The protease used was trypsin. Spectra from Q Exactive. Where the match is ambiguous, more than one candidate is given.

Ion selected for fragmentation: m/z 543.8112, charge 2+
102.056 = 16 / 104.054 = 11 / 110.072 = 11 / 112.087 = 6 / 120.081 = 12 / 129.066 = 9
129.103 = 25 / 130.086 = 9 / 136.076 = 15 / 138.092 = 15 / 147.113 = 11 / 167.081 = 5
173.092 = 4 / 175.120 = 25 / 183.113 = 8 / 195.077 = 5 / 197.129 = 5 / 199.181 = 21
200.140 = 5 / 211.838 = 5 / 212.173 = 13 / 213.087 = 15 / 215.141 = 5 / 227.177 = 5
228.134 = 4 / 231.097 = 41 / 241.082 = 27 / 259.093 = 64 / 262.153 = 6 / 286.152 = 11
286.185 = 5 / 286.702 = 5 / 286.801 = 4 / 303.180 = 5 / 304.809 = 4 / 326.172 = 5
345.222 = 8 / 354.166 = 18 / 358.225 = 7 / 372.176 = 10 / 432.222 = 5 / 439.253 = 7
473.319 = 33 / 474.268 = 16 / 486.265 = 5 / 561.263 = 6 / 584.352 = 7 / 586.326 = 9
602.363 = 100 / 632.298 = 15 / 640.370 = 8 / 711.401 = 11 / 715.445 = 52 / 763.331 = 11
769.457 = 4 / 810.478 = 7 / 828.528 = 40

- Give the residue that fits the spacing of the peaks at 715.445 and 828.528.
  The difference is 113.083, which corresponds to leucine or isoleucine (L/I), residue mass 113.084.

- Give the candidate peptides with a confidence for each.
  EELIEAVRK (very strong)

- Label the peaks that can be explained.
  102.056 a1
112.087 immonium R-NH3
129.103 y1-H2O
130.086 y1-NH3
147.113 y1
199.181 int LI-CO
227.177 int LI
231.097 a2
241.082 b2-H2O
259.093 b2
286.185 y2-NH3
354.166 b3-H2O
358.225 y6^2
372.176 b3
473.319 y4
584.352 y5-H2O
602.363 y5
715.445 y6
828.528 y7

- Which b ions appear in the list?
  b2 and b3.

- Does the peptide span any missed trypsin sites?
  No cut occurred after R8, so the count is 1.

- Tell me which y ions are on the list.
  y1, y4, y5, y6 and y7.

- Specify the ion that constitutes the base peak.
  The ion at m/z 602.363 is y5, corresponding to the last 5 residues (EAVRK), charge 1+.